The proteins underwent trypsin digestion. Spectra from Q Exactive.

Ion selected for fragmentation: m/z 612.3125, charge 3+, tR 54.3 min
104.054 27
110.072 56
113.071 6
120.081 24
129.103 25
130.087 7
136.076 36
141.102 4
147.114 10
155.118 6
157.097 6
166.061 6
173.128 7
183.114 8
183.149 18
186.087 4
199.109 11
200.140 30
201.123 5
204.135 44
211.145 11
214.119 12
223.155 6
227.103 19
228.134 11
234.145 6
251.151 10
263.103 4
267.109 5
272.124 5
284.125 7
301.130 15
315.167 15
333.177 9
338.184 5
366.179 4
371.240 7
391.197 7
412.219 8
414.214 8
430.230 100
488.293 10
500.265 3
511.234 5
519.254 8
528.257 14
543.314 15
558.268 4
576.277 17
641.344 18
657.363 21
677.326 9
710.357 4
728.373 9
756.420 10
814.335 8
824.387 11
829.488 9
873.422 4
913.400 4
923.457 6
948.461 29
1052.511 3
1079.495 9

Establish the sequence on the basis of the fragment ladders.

Precursor at m/z 612.3125 and 3+, hence neutral mass 1833.916 Da.

From the C-terminus, the y series, with water plus one proton (19.018) as its origin:
y1 147.114: +128.096 = K
y2 204.135: +57.021 = G
y3 333.177: +129.042 = E
y4 430.230: +97.053 = P
y5 543.314: +113.084 = L/I
y6 657.363: +114.049 = N
y7 756.420: +99.057 = V
Beyond the last y ion, up to the whole peptide (MH+): 1078.50 = residues left unassigned

b-ion ladder, read starting at the N-terminus, from a single proton (1.007):
b2 228.134: +227.127 = a gap, perhaps A + R, or L/I + N, or Q + V
b3 391.197: +163.063 = Y
b4 528.257: +137.060 = H
b5 641.344: +113.087 = L/I
b6 728.373: +87.029 = S
b8 948.461: +220.088 = a gap, perhaps G + Y
b9 1079.495: +131.034 = M

Together the steps give <227.127>YHLS<220.088>MVNLPEGK, with each open stretch written as its mass. I and L are not distinguished.

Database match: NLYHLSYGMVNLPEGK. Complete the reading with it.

Gap 227.127 -> NL (227.127)
Gap 220.088 -> YG (220.085)
Its calculated mass is 1833.908 Da, and the precursor gives 1833.916.

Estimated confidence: 99%
Explained peaks: 147.114: y1 | 204.135: y2 | 333.177: y3 | 430.230: y4 | 543.314: y5 | 657.363: y6 | 756.420: y7 | 228.134: b2 | 391.197: b3 | 528.257: b4 | 641.344: b5 | 728.373: b6 | 948.461: b8 | 1079.495: b9 | 129.103: y1-H2O | 130.087: y1-NH3 | 315.167: y3-H2O | 412.219: y4-H2O | 511.234: b4-NH3 | 710.357: b6-H2O | 873.422: b7-H2O | 200.140: a2 | 500.265: a4 | 173.128: int(LS-CO) | 183.114: int(LS-H2O) | 183.149: int(LP-CO) | 199.109: int(PE-CO) | 201.123: int(LS) | 211.145: int(LP) | 214.119: int(VN) | 223.155: int(HL-CO) | 227.103: int(PE) | 251.151: int(HL) | 284.125: int(PEG) | 301.130: int(YH) | 338.184: int(HLS) | 414.214: int(LYH) | 104.054: imm. M | 110.072: imm. H | 136.076: imm. Y
Likely co-fragmented peptide: VGDFDLHEVFTGGGGNSK/3 at m/z 612.63, with 157.097: b2 | 234.145: y2 | 272.124: b3 | 519.254: y6 | 576.277: y7 | 677.326: y8 | 824.387: y9 | 913.400: b8 | 923.457: y10